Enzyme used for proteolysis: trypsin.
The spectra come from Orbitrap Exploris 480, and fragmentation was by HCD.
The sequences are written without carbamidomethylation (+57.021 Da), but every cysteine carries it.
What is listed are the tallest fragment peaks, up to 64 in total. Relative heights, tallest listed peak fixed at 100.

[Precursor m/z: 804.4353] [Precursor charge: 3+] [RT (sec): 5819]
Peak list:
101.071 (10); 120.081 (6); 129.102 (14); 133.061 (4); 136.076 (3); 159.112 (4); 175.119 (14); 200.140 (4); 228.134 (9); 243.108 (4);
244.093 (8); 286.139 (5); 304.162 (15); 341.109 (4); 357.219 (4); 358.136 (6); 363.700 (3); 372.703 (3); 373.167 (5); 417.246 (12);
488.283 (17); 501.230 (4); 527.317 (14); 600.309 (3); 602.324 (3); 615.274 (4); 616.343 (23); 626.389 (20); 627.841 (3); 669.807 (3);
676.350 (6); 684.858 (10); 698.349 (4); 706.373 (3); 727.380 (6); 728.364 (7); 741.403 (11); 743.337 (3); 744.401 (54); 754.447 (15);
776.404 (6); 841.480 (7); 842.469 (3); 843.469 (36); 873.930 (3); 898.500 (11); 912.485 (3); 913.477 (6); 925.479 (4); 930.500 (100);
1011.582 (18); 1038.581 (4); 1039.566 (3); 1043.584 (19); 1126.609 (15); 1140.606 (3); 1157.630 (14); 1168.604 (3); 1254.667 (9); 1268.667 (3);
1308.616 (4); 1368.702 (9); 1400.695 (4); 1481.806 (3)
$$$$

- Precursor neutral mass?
  That works out to 2410.284 Da: (m/z − 1.00728) × 3.

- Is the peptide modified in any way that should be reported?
  Nope.

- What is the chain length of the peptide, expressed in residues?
  Its length is 22 residues.

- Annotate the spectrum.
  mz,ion
175.12,y1 +R
304.16,y2 +E
417.25,y3 +I
488.28,y4 +A
616.34,y5 +Q
744.40,y6 +Q
372.70,y6^2+
843.47,y7 +V
930.50,y8 +S
1043.58,y9 +L
1157.63,y10 +N
527.32,b5
626.39,b6 +V
754.45,b7 +Q
841.48,b8 +S
898.50,b9 +G
1011.58,b10 +L
1126.61,b11 +D
1254.67,b12 +Q
627.84,b12^2+
1368.70,b13 +N
684.86,b13^2+
1481.81,b14 +L
741.40,b14^2+
727.38,y6-17
363.70,y6-18^2+
912.49,y8-18
913.48,y8-17
1140.61,y10-17
1268.67,y11-17
676.35,b13-17^2+
776.40,b15-17^2+
200.14,int(VQ-28)
228.13,int(VQ)
243.11,int(QN)
244.09,int(DQ)
286.14,int(LDG)
358.14,int(DQN)
101.07,Q immonium

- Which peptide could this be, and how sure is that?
  1. KLDGLVQSGLDQNLSVQQAIER: 99%

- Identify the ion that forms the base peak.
  What appears at m/z 930.500 is y8, namely the last 8 residues (SVQQAIER), charge 1+.